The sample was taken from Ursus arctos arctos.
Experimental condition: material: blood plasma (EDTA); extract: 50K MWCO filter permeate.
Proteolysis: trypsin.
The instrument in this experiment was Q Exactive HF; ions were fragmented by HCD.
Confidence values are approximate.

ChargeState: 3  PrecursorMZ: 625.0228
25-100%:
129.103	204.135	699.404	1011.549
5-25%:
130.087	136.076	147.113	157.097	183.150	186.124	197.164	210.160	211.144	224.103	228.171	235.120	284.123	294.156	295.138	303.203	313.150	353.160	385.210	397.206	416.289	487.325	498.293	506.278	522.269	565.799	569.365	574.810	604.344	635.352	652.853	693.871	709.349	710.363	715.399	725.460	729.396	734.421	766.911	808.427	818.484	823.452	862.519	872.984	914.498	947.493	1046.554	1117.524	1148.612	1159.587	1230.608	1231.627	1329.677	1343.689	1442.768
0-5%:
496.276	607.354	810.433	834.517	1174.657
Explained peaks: y1 +K at 147.11 | y2 +G at 204.14 | y3 +V at 303.20 | y4 +L at 416.29 | y5 +A at 487.33 | y7 +PD at 699.40 | y9 +SQ at 914.50 | y10 +P at 1011.55 | y10^2+ at 506.28 | y11 +H at 1148.61 | y11^2+ at 574.81 | y13^2+ +GV at 652.85 | y14^2+ +D at 710.36 | y15^2+ +L at 766.91 | y16^2+ +L at 823.45 | y17^2+ +V at 872.98 | b2 +KV at 228.17 | b5 +LLD at 569.37 | b7 +GV at 725.46 | b8 +H at 862.52 | b11 +PSQ at 1174.66 | b13^2+ +PD at 693.87 | b14^2+ +A at 729.40 | y1-H2O at 129.10 | y1-NH3 at 130.09 | y2-H2O at 186.12 | y8-NH3 at 810.43 | y11-H2O^2+ at 565.80 | b2-H2O at 210.16 | b2-NH3 at 211.14 | a8 at 834.52 | int. GV at 157.10 | int. HP at 235.12 | int. PDA at 284.12 | int. GVH at 294.16 | int. PSQ-H2O at 295.14 | int. PSQ at 313.15 | int. LDGV at 385.21 | int. PDAL at 397.21 | int. PDALV at 496.28
Putative peptide: KVLLDGVHPSQPDALVGK
Estimated confidence: high, 99%
Formula: C84H141N23O25
Precursor mass error: -0.2 ppm
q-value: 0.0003
Neutral mass: 1872.047 Da
Residues whose order the peaks leave open: G6-V7, S10-Q11, P12-D13